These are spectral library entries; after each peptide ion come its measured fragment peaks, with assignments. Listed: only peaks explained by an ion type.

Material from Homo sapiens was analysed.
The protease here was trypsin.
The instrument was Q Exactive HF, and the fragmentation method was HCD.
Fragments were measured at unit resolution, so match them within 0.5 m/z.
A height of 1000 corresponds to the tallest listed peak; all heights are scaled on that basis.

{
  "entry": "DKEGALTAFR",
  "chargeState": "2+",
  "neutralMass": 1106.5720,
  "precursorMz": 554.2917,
  "mz": [157.07, 175.16, 226.12, 244.18, 305.16, 355.18, 373.15, 494.29, 496.77, 607.33, 678.43, 735.43, 736.39, 846.48, 864.46, 865.45],
  "int": [87, 171, 284, 174, 181, 118, 157, 189, 82, 247, 165, 961, 76, 123, 1000, 97],
  "label": ["y1-H2O", "y1", "b2-H2O", "b2", "y2-NH3", "b3-H2O", "b3", "y4", "y9++", "y5", "y6", "y7", "y7 M+1", "y8-H2O", "y8", "y8 M+1"]
}
ID confidence: very strong, 99%

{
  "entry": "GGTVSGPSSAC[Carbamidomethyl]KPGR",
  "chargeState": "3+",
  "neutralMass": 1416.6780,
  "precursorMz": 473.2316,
  "mz": [157.13, 175.10, 198.11, 216.16, 297.15, 329.17, 388.44, 431.92, 440.27, 441.30, 457.20, 480.42, 508.94, 543.26, 552.33, 617.36, 618.33, 688.40, 689.34, 775.41, 776.44, 862.43, 863.35],
  "int": [144, 319, 304, 272, 147, 767, 206, 257, 284, 377, 250, 1000, 577, 175, 693, 552, 205, 425, 139, 481, 241, 485, 207],
  "label": ["y1-H2O", "y1", "b3-H2O", "b3", "b4-H2O", "y3", "y7++", "y8++", "y4-NH3", "b6-H2O", "y4", "y9++", "y10++", "y11-H2O++", "y11++", "y5", "y5 M+1", "y6", "y6 M+1", "y7", "y7 M+1", "y8", "y8 M+1"]
}
ID confidence: very strong, 99%